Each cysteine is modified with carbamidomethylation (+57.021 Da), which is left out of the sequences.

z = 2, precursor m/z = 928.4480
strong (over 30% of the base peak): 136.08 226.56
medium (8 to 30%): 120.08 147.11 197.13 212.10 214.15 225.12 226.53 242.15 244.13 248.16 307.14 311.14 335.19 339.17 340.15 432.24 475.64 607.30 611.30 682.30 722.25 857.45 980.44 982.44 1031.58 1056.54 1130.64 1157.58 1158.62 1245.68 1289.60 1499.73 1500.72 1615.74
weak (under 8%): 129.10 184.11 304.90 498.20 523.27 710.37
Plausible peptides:
  QLDPNMTAQFVEFSTK - confident
Share of listed intensity explained: 32% | Bonds covered: 9 of 15 | Protein match: Argonaute-like protein (FOMPIDRAFT_1023402, S8ECS4) | Precursor neutral mass: 1854.881 Da | Residues the ladder does not order: Q1-L2, P4-M6, A8-F10, E12-F13
Matched peaks:
mz,ion
147.11,y1 +K
248.16,y2 +T
335.19,y3 +S
611.30,y5 +EF
710.37,y6 +V
1056.54,y9 +AQF
1157.58,y10 +T
1499.73,y13 +PNM
242.15,b2 +QL
129.10,y1-H2O
225.12,b2-NH3
339.17,b3-H2O
340.15,b3-NH3
214.15,a2
120.08,imm(F)
Likely also present: GGGYYLDVGTSQLIIDGK/2 at m/z 928.48, with y4 432.24, b5 498.20, y10 1031.58, y11 1130.64, y12 1245.68

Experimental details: Sample species: Fomitopsis pinicola. Protease used: trypsin. MS/MS acquired on Orbitrap Exploris 480.